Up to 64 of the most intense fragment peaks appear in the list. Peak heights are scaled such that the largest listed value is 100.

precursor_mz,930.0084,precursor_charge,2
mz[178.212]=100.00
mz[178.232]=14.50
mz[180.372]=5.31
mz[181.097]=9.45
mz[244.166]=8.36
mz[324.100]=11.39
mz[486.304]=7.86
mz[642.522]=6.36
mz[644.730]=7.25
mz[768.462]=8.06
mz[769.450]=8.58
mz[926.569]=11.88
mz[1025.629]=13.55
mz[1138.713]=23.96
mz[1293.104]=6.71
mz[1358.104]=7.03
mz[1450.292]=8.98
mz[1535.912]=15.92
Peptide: YC[+57.0215]PNSVLVIIDVK[+114.0429]PK
How sure: 0.90
PTMs: carbamidomethylation on C2 and a diglycine remnant of ubiquitin on K13; Chemical formula: C84H139N21O24S; Theoretical neutral mass: 1858.0023 Da; Mass error: -0.0 ppm; Cleavages seen: 6 of 14; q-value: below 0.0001; From protein: 26S proteasome non-ATPase regulatory subunit 7 (PSMD7, P51665); Residues: 115-129; Organism: Homo sapiens; Observed mass: 1858.002 Da; Residues the ladder does not order: Y1-C2, P3-V6, I9-V12, P14-K15
Fragment ions:
- y2, 244.166
- b2, 324.100
- y3, 486.304
- y13++, 768.462
- y7, 926.569
- y8, 1025.629
- y9, 1138.713
- y13, 1535.912

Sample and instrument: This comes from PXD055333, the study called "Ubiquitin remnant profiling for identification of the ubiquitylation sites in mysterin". Biological source: Homo sapiens. Sample conditions: strain: HEK293T; material: cells; genotype: mysterin wild type overexpression; extract: K-ε-GG ubiquitin remnant peptide enrichment. Proteins were proteolysed with trypsin. Note that the data were acquired on Orbitrap Fusion Lumos with HCD fragmentation.